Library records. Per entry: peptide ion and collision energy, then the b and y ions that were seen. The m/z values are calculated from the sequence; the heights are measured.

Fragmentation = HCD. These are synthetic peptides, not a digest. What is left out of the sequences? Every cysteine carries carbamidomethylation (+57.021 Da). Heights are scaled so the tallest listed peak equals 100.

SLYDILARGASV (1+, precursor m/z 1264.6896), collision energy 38
201.12:67 b2,
364.19:19 b3,
479.21:100 b4,
489.28:10 y5,
592.30:30 b5,
673.40:7 y7,
705.38:12 b6,
786.48:100 y8,
932.52:11 b8

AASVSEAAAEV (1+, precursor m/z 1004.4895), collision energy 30
143.08:21 b2,
230.11:49 b3,
329.18:49 b4,
545.26:79 b6,
616.29:100 b7,
687.33:74 b8,
758.37:31 b9

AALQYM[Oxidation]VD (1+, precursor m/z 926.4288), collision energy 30
143.08:18 b2,
233.11:10 y2,
256.17:94 b3,
380.15:90 y3,
384.22:100 b4,
543.21:85 y4,
547.29:96 b5,
671.27:16 y5,
694.32:67 b6,
784.35:13 y6,
793.39:19 b7

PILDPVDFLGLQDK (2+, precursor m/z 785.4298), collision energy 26
147.11:3 y1,
211.14:55 b2,
262.14:5 y2,
324.23:17 b3,
390.20:5 y3,
439.26:63 b4,
503.28:2 y4,
560.30:11 y5,
566.31:12 y10²⁺,
623.82:3 y11²⁺,
635.38:3 b6,
673.39:5 y6,
680.36:3 y12²⁺,
736.90:3 y13²⁺,
750.40:6 b7,
820.46:9 y7,
897.47:3 b8,
935.48:9 y8,
1010.56:3 b9,
1034.55:5 y9,
1067.58:2 b10,
1131.60:100 y10,
1246.63:43 y11,
1359.72:55 y12,
1472.80:3 y13

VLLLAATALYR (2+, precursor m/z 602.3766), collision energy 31
175.12:15 y1,
213.16:75 b2,
326.24:46 b3,
338.18:4 y2,
439.33:4 b4,
451.27:7 y3,
522.30:11 y4,
623.35:24 y5,
694.39:52 y6,
765.43:100 y7,
878.51:69 y8,
991.59:52 y9

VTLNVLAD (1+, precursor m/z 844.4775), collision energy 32
201.12:19 b2,
205.08:4 y2,
314.21:9 b3,
318.17:5 y3,
417.23:2 y4,
428.25:100 b4,
527.32:53 b5,
640.40:9 b6,
711.44:4 b7